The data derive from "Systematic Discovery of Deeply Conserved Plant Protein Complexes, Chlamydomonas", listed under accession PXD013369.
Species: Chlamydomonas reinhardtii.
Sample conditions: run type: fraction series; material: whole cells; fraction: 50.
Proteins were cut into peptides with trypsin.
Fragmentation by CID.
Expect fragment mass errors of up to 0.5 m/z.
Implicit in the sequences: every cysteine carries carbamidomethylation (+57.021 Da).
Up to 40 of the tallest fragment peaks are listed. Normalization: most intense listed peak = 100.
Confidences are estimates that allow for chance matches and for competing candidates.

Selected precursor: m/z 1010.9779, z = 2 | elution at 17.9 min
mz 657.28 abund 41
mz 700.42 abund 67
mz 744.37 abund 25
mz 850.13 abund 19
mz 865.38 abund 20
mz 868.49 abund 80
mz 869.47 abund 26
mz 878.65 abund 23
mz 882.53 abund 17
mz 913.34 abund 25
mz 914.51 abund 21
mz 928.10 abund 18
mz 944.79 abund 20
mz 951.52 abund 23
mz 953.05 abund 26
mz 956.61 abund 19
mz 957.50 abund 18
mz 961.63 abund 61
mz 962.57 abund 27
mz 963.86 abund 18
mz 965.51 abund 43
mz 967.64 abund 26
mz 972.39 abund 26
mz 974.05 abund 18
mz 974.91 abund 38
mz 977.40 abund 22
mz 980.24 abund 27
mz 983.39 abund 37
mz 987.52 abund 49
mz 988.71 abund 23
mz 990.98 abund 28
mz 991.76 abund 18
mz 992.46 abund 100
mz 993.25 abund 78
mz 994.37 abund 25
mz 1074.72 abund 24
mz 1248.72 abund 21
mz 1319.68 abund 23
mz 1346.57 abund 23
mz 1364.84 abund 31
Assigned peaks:
m/z 657.28: y7
m/z 744.37: y8
m/z 987.52: y11
m/z 1074.72: y12
m/z 1248.72: y14
m/z 1319.68: y15
m/z 1364.84: b17
m/z 1346.57: b17-H2O
m/z 988.71: y11 13C
Putative IDs:
1. AAAAATSGTASSSGDASPTAAAAR, strong
Modifications: none
Molecular formula: C79H133N27O35
Precursor mass error: -2.2 ppm
Share of listed intensity explained: 20%
Backbone bonds with an ion: 6 of 23
Protein: RNA-polymerase II-associated protein 3-like C-terminal domain-containing protein (CHLRE_12g556100v5, A0A2K3D5T6)
Protein positions: 1335-1358
Protein's organism: Chlamydomonas reinhardtii
Precursor neutral mass: 2019.941 Da
Residues whose order the peaks leave open: A1-T9, G14-A16, P18-R24